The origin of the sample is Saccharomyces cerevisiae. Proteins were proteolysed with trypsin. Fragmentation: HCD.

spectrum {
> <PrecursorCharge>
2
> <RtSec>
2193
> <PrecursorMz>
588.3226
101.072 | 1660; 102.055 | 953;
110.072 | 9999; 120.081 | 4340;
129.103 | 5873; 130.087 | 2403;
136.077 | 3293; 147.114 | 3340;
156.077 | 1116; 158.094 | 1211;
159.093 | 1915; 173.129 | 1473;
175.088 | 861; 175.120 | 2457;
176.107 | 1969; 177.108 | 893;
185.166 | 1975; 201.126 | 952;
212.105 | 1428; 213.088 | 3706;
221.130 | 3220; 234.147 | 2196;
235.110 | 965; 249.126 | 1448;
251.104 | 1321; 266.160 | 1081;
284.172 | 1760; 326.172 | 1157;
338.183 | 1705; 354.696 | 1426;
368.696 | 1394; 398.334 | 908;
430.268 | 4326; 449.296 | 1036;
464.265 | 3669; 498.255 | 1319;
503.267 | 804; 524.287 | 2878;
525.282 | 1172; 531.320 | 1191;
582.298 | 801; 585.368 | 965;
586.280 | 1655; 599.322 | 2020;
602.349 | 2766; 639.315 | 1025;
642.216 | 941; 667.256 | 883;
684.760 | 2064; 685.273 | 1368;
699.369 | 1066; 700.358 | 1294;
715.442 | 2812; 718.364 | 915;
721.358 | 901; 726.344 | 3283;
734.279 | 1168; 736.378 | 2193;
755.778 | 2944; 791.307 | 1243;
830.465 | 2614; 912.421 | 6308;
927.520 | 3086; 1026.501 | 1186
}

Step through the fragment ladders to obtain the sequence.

For the precursor at m/z 588.3226 in charge state 2+, the neutral mass is 1174.631 Da.

Beginning at water plus a proton (19.018), read the y ions from the C-terminus:
y1 147.114: +128.096 = K
y2 234.147: +87.033 = S
y4 430.268: +196.121 = maybe P + V; order not shown
y5 531.320: +101.052 = T
y6 602.349: +71.029 = A
y7 715.442: +113.093 = L/I
y8 830.465: +115.023 = D
y9 927.520: +97.055 = P
Remaining mass between the last y ion and MH+: 248.12 = maybe F + T; order not shown

Together the steps give <gap 248.12>PDLAT<gap 196.121>SK, with each open stretch written as its mass. Read L as L or I.

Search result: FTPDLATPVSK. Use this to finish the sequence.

The gap of 248.12 is FT, calculated 248.116.
The gap of 196.121 is PV, calculated 196.121.
The whole peptide comes to 1174.623 Da, against 1174.631 measured.

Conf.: confident
Fragment annotation: y1-H2O (129.103) | immonium F (120.081) | y4 (430.268) | y9²⁺ (464.265) | y1 (147.114) | a2 (221.130) | y9 (927.520) | y7 (715.442) | y6 (602.349) | y8 (830.465) | y1-NH3 (130.087) | y2 (234.147) | b2 (249.126) | internal-PDLAT (498.255) | y5 (531.320) | internal-PDL (326.172) | y5²⁺ (266.160)